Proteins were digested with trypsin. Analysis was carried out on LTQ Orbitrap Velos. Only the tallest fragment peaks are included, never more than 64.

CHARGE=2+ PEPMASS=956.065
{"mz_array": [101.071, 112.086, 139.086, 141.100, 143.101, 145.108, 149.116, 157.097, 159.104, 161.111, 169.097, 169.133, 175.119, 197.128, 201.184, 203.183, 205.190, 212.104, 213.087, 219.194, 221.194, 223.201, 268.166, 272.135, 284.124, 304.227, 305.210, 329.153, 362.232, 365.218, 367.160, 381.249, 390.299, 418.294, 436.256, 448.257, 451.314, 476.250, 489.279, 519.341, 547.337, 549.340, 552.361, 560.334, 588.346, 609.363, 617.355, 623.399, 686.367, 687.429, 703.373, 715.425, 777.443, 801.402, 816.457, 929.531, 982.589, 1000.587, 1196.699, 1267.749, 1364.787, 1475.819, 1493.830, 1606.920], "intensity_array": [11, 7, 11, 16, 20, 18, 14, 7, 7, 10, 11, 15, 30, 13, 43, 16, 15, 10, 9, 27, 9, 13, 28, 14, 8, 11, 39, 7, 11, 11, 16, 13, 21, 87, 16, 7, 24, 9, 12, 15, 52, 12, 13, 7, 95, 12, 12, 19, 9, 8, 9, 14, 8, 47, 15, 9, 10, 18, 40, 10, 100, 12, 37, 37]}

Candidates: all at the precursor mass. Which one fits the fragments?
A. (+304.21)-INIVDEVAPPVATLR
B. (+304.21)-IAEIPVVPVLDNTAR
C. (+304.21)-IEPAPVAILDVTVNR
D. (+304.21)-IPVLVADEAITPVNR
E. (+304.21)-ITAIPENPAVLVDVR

C, namely (+304.21)-IEPAPVAILDVTVNR.

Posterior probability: 99%
Peak assignments: 1364.79 -> y13; 588.35 -> y5; 418.29 -> b1; 547.34 -> b2; 1196.70 -> y11; 305.21 -> cleaved tag; 1493.83 -> y14; 175.12 -> y1; 268.17 -> int. APV; 390.30 -> a1; 1000.59 -> y9; 436.26 -> int. PAPVA; 816.46 -> y7; 169.13 -> int. PV-CO; 519.34 -> a2; 272.14 -> y2-NH3; 715.43 -> b4; 381.25 -> int. PVAI; 197.13 -> int. PV; 489.28 -> y4; 549.34 -> int. PAPVAI; 609.36 -> int. PVAILD; 1475.82 -> y14-H2O; 169.10 -> int. PA; 365.22 -> int. PAPV; 1267.75 -> y12; 982.59 -> b7; 929.53 -> y8; 703.37 -> y6; 687.43 -> a4; 112.09 -> Imm-R-NH3